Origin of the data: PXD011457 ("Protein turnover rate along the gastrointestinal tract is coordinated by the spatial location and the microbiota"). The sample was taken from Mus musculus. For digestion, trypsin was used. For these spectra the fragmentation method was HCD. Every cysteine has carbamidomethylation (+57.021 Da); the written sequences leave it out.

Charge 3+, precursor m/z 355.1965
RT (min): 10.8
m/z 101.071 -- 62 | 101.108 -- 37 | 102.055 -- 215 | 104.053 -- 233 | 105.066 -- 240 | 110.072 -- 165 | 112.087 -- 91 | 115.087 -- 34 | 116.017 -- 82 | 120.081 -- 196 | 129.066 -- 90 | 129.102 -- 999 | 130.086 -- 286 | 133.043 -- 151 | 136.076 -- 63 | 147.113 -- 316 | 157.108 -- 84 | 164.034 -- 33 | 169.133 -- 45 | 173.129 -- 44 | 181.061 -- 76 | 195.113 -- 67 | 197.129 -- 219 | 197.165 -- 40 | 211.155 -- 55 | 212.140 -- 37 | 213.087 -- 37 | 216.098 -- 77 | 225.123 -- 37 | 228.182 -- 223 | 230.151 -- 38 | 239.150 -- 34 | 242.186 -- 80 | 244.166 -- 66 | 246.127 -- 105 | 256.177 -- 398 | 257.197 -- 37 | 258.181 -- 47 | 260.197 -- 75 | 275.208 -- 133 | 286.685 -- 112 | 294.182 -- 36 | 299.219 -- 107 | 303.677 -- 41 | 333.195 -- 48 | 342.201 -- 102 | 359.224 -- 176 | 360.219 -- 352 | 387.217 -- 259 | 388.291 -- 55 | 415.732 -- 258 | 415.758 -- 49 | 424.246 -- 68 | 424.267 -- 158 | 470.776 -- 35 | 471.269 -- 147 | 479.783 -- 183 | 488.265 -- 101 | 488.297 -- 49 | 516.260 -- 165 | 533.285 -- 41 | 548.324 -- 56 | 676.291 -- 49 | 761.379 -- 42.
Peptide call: RVMECLKK (99%)
PTMs: only the fixed ones; Explained intensity: 53%; Protein: Vacuolar protein sorting-associated protein 35 (Vps35, Q9EQH3); Species: Mus musculus; Order not shown by the fragments: R1-V2
Annotated peaks: 129.102 = y1-H2O, 256.177 = b2, 147.113 = y1, 130.086 = y1-NH3, 387.217 = b3, 104.053 = imm(M), 228.182 = a2, 102.055 = imm(E), 120.081 = b2-NH3++, 359.224 = a3, 516.260 = b4, 133.043 = imm(C(cam)), 275.208 = y2, 488.265 = a4, 112.087 = imm(R-NH3), 548.324 = y4, 388.291 = y3, 676.291 = b5, 258.181 = y2-NH3, 101.108 = imm(K), 257.197 = y2-H2O, 239.150 = b2-NH3